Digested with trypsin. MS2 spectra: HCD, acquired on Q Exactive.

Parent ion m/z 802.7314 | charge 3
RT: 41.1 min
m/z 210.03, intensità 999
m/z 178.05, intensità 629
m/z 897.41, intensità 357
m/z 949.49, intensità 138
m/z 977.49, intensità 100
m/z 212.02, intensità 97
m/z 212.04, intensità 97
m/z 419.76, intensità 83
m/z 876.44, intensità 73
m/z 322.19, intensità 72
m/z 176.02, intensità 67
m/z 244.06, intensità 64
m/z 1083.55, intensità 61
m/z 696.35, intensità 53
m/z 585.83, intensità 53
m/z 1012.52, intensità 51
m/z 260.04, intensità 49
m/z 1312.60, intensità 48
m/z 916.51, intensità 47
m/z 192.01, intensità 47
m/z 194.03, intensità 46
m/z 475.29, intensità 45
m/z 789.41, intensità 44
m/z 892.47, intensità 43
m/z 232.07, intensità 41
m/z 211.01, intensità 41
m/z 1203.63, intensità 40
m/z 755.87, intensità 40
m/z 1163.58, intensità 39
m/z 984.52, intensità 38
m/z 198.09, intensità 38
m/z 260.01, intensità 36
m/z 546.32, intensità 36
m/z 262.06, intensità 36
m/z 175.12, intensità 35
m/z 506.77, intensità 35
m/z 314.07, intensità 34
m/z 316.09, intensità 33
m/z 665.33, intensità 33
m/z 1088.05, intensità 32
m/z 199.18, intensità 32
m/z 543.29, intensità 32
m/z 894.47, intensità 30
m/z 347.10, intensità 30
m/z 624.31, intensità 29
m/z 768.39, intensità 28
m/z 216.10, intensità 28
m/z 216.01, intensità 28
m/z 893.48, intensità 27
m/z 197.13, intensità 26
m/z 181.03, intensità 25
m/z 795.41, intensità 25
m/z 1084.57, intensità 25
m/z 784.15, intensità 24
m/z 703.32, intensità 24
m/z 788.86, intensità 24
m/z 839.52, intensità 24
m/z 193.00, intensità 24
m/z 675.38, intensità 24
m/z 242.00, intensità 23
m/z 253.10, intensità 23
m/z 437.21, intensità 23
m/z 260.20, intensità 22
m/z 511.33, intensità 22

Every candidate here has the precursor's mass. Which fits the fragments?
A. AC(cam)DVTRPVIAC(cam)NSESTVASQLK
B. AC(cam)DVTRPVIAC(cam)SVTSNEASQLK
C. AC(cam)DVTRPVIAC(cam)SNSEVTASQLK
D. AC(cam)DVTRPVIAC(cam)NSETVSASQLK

AC(cam)DVTRPVIAC(cam)SVTSNEASQLK (B).

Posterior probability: 99%
Peak identities:
977.49 y9
876.44 y8
1083.55 b10
1012.52 b9
1312.60 b12-18
475.29 y4
789.41 y7
232.07 b2
1163.58 y11
546.32 y5
506.77 b9(2+)
1088.05 y20(2+)
347.10 b3
703.32 b6
675.38 y6
260.20 y2